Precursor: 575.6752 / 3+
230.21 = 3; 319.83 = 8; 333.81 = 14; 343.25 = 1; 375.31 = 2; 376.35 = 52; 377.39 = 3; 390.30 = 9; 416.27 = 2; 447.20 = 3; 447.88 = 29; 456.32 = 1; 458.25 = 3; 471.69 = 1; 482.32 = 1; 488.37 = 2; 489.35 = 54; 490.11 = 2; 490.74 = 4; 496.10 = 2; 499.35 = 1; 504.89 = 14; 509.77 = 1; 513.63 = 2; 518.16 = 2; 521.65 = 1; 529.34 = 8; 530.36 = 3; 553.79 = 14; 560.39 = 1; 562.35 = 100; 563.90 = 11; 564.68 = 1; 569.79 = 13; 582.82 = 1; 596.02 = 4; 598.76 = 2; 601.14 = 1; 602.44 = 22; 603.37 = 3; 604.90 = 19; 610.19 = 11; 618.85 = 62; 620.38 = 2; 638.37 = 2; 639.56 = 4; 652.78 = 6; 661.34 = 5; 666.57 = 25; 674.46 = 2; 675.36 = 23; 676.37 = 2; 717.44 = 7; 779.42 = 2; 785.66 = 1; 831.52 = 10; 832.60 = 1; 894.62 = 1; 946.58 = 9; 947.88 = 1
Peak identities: b3 2+ = 333.81, y1 = 376.35, y1 iso1 = 377.39, b4 2+ = 390.30, b5 2+ = 447.88, y2 = 489.35, b6 2+ = 504.89, b2 = 529.34, b7 2+ = 562.35, p-H2O 3+ = 569.79, y3 = 602.44, y3 iso1 = 603.37, b8 2+ = 618.85, a3 = 638.37, b9-H2O 2+ or b3 = 666.57, b9 2+ = 675.36, y4 = 717.44, b4 = 779.42, y5 = 831.52, y5 iso1 = 832.60, y6 = 946.58
Potential peptides:
- (tmt)-WLHLDNDLIK(tmt) (confidence 0.99)
Formula: C75[13C]8H131N17[15N]2O20 | Monoisotopic mass: 1724.0027 Da | Bond coverage: 8 of 9 | Taxon: Paratrimastix pyriformis | Precursor neutral mass: 1724.004 Da

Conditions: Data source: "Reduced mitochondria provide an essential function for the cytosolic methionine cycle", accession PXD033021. Organism of origin: Paratrimastix pyriformis. Sample conditions: material: cells; tmt channels: differential centrifugation subcellular fractions (LOPIT). Proteins were digested with trypsin. How were the spectra acquired? On Orbitrap Fusion, using CID. Expect fragment mass errors of up to 0.5 m/z.